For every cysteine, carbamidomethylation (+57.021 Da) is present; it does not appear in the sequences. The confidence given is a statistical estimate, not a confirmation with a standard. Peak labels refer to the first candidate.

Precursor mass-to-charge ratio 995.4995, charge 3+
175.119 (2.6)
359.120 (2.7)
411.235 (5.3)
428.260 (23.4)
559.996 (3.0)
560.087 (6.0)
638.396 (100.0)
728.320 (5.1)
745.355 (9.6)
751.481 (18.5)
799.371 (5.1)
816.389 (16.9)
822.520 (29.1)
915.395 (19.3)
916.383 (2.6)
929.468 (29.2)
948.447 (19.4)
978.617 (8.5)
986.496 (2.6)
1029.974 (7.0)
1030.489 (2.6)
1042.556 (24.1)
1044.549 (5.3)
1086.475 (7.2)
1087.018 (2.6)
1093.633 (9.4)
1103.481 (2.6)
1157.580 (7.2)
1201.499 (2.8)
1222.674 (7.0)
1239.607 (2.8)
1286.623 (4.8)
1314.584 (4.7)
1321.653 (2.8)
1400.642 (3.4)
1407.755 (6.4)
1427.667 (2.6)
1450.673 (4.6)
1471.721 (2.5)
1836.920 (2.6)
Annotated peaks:
175.119,y1
428.260,y4
638.396,y6
751.481,y7
822.520,y8
1093.633,y11
1222.674,y12
1407.755,y14
411.235,y4-NH3
359.120,internal DQD
Matches:
1. [Acetyl]-M[Oxidation]TEFGNLALIDQDAGQEDGVAIPLPGVR	0.90
Modifications: acetylation on the N-terminus and oxidation on M1 | Theoretical neutral mass: 2983.4597 Da | Error: +5.7 ppm | Intensity explained: 48% | Protein: Periodic tryptophan protein 2 homolog (PWP2, Q15269) | Position in protein: 663-690 | Protein's organism: Homo sapiens | Stretches of unproven order: M1-A14, G15-Q16, D18-V20, P23-L24, P25-V27

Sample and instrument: In terms of species, the sample is from Homo sapiens. Recorded for this sample: strain: NB4; material: cells; medium: RPMI-1640; method: label-free nanoLC-MS/MS, Q Exactive, Top10 HCD. Digest: trypsin. Precursor fragmentation: HCD.